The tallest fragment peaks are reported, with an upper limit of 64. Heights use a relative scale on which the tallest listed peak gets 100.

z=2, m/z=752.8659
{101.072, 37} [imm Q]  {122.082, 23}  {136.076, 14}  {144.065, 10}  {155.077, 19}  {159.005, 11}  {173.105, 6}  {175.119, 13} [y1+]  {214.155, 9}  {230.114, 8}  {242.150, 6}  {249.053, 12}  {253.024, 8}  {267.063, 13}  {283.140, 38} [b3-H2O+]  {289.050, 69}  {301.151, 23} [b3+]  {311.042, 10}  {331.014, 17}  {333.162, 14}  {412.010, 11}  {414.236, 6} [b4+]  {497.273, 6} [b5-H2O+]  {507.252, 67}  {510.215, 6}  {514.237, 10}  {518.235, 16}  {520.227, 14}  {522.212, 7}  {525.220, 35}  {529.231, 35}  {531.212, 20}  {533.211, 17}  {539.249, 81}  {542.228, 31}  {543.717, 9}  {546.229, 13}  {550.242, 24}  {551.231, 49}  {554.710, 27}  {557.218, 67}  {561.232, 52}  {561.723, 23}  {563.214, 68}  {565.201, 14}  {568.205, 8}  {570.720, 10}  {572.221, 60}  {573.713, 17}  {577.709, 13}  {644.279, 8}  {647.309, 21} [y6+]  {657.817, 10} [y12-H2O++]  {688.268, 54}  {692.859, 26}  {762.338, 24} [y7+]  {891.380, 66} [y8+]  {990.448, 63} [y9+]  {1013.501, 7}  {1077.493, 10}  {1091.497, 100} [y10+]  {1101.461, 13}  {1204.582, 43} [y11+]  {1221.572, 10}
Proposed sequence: ATQLTVEDNAEASR
ID confidence: firm, 99%
Mods: none | Formula: C60H101N19O26 | Monoisotopic mass: 1503.7165 Da | Share of listed intensity explained: 28% | Bond coverage: 7 of 13 | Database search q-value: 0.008 | Measured neutral mass: 1503.717 Da | Peptide ends: one end was not made by the enzyme | Order taken from the database: A1-Q3, N9-S13

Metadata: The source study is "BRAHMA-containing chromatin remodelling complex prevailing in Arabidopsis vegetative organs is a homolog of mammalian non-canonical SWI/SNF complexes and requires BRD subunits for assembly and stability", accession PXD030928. This sample is of Arabidopsis thaliana origin. Conditions of this sample: strain: Col-0; extract: GFP-Trap immunoprecipitate, on-bead tryptic digest. Digested with trypsin. The instrument in this experiment was Orbitrap Exploris 480.